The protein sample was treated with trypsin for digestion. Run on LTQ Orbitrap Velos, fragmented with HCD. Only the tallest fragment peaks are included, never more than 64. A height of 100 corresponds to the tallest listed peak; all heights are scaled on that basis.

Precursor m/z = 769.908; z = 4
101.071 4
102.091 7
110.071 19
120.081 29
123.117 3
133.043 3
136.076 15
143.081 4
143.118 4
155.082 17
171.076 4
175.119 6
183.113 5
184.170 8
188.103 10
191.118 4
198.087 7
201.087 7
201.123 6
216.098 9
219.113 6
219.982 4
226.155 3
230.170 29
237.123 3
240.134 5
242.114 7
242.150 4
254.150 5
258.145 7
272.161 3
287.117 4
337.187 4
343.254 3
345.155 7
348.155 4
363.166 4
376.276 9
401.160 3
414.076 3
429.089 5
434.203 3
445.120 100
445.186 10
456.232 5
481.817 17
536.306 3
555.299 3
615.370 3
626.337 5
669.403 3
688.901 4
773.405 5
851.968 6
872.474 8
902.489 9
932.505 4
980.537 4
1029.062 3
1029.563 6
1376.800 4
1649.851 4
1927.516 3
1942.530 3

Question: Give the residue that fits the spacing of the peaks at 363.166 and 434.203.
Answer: Delta = 71.037; match: alanine (A) (residue mass 71.037).

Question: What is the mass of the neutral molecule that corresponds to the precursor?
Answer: Result 3075.603 Da; calc: (m/z − 1.00728) × 4.

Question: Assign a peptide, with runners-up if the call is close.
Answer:
  NTFAEVTGLSPGVTYYFK[+229.1629]VFAVSHGR 0.99

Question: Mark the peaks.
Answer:
- 120.081: Imm-F
- 230.170: cleaved tag
- 110.071: Imm-H
- 136.076: Imm-Y
- 188.103: a2
- 216.098: b2
- 902.489: y13(2+)
- 872.474: y8
- 258.145: internal VTG
- 198.087: b2-H2O
- 242.114: internal SPG
- 345.155: b3-H2O
- 175.119: y1
- 1029.563: y16(2+)+i
- 851.968: y12(2+)
- 254.150: internal PGV
- 626.337: y6
- 456.232: y4
- 240.134: internal VTG-H2O
- 773.405: y7
- 348.155: internal FAE
- 1376.800: y10
- 980.537: y15(2+)
- 363.166: b3
- 688.901: y10(2+)
- 1029.062: y16(2+)
- 555.299: y5
- 434.203: b4
- 615.370: y9(2+)
- 272.161: internal TGL

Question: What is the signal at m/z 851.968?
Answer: Ion y12(2+) is the peak at m/z 851.968: the last 12 residues (YYFKVFAVSHGR), charge 2+.

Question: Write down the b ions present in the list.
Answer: b2, b3 and b4.

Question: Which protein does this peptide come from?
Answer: Fibronectin (FN1, P02751), residues 959 to 984.